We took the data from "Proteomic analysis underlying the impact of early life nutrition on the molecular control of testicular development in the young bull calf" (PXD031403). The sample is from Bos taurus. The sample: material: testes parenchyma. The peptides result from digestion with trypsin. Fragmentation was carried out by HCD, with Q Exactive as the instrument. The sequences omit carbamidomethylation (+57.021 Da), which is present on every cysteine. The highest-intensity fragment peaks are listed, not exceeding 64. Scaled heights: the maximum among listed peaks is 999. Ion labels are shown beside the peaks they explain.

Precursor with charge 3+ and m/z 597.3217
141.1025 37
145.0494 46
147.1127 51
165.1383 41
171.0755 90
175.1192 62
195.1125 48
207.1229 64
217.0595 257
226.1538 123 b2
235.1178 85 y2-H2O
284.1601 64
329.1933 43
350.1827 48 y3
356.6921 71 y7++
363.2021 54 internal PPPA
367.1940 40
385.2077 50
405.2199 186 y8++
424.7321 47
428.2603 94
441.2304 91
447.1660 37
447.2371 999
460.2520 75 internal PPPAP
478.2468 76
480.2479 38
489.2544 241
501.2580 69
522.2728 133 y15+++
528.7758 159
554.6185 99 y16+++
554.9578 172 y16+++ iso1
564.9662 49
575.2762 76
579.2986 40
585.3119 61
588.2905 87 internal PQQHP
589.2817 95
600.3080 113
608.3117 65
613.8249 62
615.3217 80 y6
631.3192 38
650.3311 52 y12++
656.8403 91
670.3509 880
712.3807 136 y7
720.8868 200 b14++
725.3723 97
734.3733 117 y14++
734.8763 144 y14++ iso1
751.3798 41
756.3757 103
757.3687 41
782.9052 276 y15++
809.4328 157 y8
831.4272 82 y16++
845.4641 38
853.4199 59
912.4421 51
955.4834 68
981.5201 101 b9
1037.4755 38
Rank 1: KPPPAPQQHPPPPAPHP
Confidence in the match: 0.98
PTMs: none | Elemental formula: C84H124N24O20 | Mass error: +0.5 ppm | Matched intensity: 34% | Protein's organism: Bos taurus | Precursor neutral mass: 1788.943 Da